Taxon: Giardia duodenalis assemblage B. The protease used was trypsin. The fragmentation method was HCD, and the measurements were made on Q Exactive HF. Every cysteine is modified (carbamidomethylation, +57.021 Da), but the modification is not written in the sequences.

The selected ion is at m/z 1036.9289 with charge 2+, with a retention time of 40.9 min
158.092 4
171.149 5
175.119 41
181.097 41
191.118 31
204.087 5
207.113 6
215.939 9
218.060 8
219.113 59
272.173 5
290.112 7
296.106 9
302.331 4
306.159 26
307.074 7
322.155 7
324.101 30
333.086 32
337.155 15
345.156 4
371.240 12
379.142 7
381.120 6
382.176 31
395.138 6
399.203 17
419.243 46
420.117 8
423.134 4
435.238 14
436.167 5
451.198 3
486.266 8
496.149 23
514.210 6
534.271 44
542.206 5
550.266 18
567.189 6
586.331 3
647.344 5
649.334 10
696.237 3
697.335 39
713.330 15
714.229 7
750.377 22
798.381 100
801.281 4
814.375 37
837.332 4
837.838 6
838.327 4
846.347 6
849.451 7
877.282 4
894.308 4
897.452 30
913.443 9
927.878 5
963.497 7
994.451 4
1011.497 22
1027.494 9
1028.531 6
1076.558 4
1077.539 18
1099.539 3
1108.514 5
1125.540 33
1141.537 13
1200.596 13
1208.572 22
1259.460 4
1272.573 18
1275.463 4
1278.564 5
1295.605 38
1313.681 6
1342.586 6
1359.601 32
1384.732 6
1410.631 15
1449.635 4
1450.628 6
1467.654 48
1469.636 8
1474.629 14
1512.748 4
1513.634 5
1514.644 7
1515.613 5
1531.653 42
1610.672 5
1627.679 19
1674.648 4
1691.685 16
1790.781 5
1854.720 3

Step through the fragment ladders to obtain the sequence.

For the precursor at m/z 1036.9289 in charge state 2+, the neutral mass is 2071.843 Da.

y ions: C-terminus first, starting mass water plus a proton (19.018):
y1 175.119: +156.101 = R
y2 306.159: +131.040 = M
y3 419.243: +113.084 = L/I
y4 534.271: +115.028 = D
y5 697.335: +163.064 = Y
y6 798.381: +101.046 = T
y7 897.452: +99.071 = V
y8 1011.497: +114.045 = N
y9 1125.540: +114.043 = N
y10 1272.573: +147.033 = M(+15.99)
y11 1359.601: +87.028 = S
y12 1474.629: +115.028 = D
y13 1531.653: +57.024 = G
y14 1691.685: +160.032 = C(+57.02)
Mass difference, last y ion to MH+: 381.17 = an open gap

b ions in order from the N-terminus, measured from a proton (1.007):
b2 219.113: +218.106 = possibly A + F (order not shown)
b3 382.176: +163.063 = Y
b4 542.206: +160.030 = C(+57.02)
b ion 801.281: +259.075 = an open gap

What the steps support is <gap 218.106>YCGDSM(ox)NNVTYDLMR; they leave the rest open. L is written for L/I.

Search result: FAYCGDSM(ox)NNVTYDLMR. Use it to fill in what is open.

218.106: FA, 218.106 by calculation
Total: 2071.844 Da calculated, 2071.843 Da from the precursor.

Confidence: 99%
Fragment matches: 798.381 y6; 219.113 b2; 1467.654 y13-CH4SO; 419.243 y3; 534.271 y4; 1531.653 y13; 175.119 y1; 697.335 y5; 1295.605 y11-CH4SO; 1125.540 y9; 1359.601 y11; 333.086 internal CGD; 191.118 a2; 382.176 b3; 897.452 y7; 324.101 internal YC; 306.159 y2; 496.149 internal YCGD; 1011.497 y8; 1208.572 y10-CH4SO; 1627.679 y14-CH4SO; 1272.573 y10; 1691.685 y14; 1410.631 y12-CH4SO; 1474.629 y12; 296.106 internal YC-CO; 420.117 internal CGDS; 218.060 internal CG; 1514.644 y13-H2O isotope; 846.347 y14^2; 395.138 internal AYC; 381.120 internal YCG; 837.838 y14-NH3^2; 514.210 a4; 1342.586 y11-NH3; 542.206 b4; 1513.634 y13-H2O; 1108.514 y9-NH3; 927.878 y15^2; 801.281 b7; 1674.648 y14-NH3; 837.332 y14-H2O^2; 158.092 y1-NH3